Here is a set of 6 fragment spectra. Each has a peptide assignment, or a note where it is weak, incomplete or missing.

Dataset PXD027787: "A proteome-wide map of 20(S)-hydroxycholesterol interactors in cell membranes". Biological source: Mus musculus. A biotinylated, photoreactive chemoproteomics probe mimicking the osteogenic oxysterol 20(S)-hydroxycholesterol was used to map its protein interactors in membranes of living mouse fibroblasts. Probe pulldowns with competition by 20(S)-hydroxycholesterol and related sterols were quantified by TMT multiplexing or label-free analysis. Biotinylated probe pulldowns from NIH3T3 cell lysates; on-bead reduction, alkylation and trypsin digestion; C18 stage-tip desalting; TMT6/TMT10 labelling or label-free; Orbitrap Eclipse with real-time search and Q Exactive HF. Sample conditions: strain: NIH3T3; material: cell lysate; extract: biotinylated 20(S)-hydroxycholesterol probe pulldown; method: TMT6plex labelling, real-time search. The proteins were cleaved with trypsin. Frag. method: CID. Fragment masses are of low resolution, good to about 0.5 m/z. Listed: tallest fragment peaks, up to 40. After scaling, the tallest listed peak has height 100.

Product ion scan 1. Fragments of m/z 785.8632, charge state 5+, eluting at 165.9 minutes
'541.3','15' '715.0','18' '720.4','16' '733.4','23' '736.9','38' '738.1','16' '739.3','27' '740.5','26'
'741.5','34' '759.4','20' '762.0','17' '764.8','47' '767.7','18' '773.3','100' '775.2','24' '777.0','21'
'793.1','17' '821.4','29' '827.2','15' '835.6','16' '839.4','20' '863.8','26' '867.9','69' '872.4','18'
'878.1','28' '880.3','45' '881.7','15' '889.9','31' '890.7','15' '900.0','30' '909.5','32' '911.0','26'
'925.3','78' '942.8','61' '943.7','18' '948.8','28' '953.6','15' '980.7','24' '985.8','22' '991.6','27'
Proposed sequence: (+229.16)-GLPAGDVLELVQK(+229.16)PHEGPGEM(+15.99)GK(+229.16)PVVIPK(+229.16) as its M+1 isotope (tentative, 55%) or (+229.16)-GLPAGDVLELVQK(+229.16)PH(+15.99)EGPGEMGK(+229.16)PVVIPK(+229.16) as its M+1 isotope (speculative, 5%) or (+229.16)-GLPAGDVLELVQK(+229.16)PHEGP(+15.99)GEMGK(+229.16)PVVIPK(+229.16) as its M+1 isotope (speculative, 5%) or something unlisted (speculative, 35%)
Identified fragments (first sequence): 881.7 is y6, 878.1 is y18³⁺, 839.4 is b7, 821.4 is b7-H2O

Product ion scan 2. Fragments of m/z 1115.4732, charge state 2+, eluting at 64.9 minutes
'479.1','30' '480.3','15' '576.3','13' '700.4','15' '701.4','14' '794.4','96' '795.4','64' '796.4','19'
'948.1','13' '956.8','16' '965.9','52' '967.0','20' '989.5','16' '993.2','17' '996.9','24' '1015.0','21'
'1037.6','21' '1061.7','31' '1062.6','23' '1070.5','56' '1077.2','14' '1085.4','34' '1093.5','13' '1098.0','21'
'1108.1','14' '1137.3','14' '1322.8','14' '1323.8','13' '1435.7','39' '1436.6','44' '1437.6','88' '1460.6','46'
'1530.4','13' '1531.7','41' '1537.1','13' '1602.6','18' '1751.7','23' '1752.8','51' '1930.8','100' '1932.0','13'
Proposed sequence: (+229.16)-APC(+57.02)AAAC(+57.02)TC(+57.02)AGDSLDC(+57.02)SGR as its M+1 isotope (tentative, 60%) or something unlisted (tentative, 40%)
Identified fragments: 479.1 is y4, 794.4 is y7, 1037.6 is y10, 700.4 is b5, 1435.7 is b12, 576.3 is y5-H2O, 795.4 is y7 isotope

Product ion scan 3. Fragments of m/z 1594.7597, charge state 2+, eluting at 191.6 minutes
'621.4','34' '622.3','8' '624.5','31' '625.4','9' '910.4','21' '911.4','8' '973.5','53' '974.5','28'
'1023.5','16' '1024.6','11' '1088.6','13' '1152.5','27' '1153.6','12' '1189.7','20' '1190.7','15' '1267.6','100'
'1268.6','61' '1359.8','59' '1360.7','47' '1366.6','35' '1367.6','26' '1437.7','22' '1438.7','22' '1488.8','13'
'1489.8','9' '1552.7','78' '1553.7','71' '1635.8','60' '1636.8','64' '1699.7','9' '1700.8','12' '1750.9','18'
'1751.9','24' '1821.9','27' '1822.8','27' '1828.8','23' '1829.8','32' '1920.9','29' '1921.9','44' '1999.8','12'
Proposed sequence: (+229.16)-IYDC(+57.02)ELEDVADFEGLTDFSDTFK(+229.16) as its M+1 isotope (firm, 99%)
Identified fragments: 624.5 is y3, 973.5 is y6, 1088.6 is y7, 1189.7 is y8, 1359.8 is y10, 1488.8 is y11, 1635.8 is y12, 1750.9 is y13, 1821.9 is y14, 1920.9 is y15, 621.4 is b3, 910.4 is b5, 1023.5 is b6, 1152.5 is b7, 1267.6 is b8, 1366.6 is b9, 1437.7 is b10, 1552.7 is b11, 1699.7 is b12, 1828.8 is b13, 622.3 is b3 isotope, 625.4 is y3 isotope, 974.5 is y6 isotope, 1024.6 is b6 isotope, 1153.6 is b7 isotope, 1190.7 is y8 isotope, 1268.6 is b8 isotope, 1360.7 is y10 isotope, 1367.6 is b9 isotope, 1438.7 is b10 isotope, 1489.8 is y11 isotope, 1553.7 is b11 isotope, 1636.8 is y12 isotope, 1700.8 is b12 isotope, 1822.8 is y14 isotope, 1829.8 is b13 isotope

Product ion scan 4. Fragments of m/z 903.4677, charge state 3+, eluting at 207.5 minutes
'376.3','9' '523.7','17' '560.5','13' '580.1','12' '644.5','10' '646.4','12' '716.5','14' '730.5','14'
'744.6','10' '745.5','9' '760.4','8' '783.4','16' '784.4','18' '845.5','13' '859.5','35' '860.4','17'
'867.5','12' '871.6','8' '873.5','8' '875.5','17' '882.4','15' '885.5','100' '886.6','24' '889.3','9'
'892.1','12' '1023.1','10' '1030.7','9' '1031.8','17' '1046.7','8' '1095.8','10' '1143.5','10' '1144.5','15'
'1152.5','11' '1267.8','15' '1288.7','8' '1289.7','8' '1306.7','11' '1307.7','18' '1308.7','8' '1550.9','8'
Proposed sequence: (+229.16)-SGSVANNWIEIYNFVHQLTER as its M+2 isotope (tentative, 55%) or (+229.16)-SGSVANN(+0.98)WIEIYNFVHQLTER as its M+1 isotope (speculative, 30%) or something unlisted (speculative, 15%)
Identified fragments (first sequence): 646.4 is y5, 783.4 is y6, 882.4 is y7, 1143.5 is y9, 1306.7 is y10, 716.5 is y17³⁺, 560.5 is b4, 859.5 is b7, 644.5 is b10²⁺, 1288.7 is y10-H2O, 860.4 is b7 isotope

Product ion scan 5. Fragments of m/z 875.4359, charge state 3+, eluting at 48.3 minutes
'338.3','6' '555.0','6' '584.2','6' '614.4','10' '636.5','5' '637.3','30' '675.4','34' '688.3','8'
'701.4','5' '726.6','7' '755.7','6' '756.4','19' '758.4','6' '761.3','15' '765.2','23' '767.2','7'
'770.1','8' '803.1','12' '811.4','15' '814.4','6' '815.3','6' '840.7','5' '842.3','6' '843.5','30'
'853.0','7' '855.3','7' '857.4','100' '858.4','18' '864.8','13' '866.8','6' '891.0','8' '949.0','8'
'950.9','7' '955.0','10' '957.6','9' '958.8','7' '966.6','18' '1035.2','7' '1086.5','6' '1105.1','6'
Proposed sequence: SVQTNSVQNQGSSSQNTTTPTTK(+229.16) (good, 90%)
Identified fragments: 675.4 is y4, 338.3 is y4²⁺, 770.1 is y13²⁺, 891.0 is y15²⁺, 955.0 is y16²⁺, 1105.1 is y19²⁺, 1086.5 is b10, 966.6 is b19-H2O²⁺, 761.3 is y13-H2O²⁺ or y13-NH3²⁺

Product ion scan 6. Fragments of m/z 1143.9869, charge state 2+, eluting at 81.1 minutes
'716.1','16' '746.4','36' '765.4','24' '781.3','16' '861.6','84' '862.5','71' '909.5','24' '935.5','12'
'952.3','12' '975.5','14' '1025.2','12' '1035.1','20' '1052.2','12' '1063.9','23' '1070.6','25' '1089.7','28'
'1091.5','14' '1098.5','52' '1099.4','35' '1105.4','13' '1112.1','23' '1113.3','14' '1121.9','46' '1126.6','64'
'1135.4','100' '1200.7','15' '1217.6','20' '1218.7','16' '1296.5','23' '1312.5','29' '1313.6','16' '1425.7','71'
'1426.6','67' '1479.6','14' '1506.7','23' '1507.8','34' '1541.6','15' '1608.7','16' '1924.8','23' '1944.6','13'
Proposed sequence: (+229.16)-LNC(+57.02)EDINEC(+57.02)ETTNEC(+57.02)R as its M+1 isotope (tentative, 60%) or (+229.16)-LNC(+57.02)EDINEC(+57.02)ETTN(+0.98)EC(+57.02)R (speculative, 20%) or (+229.16)-LNC(+57.02)EDIN(+0.98)EC(+57.02)ETTNEC(+57.02)R (speculative, 10%)
Identified fragments (first sequence): 909.5 is y7, 1312.5 is y10, 1425.7 is y11, 746.4 is b4, 861.6 is b5, 1217.6 is b8, 1506.7 is b10, 1070.6 is b7-H2O, 1135.4 is prec-NH3²⁺, 1218.7 is b8 isotope, 1313.6 is y10 isotope, 1426.6 is y11 isotope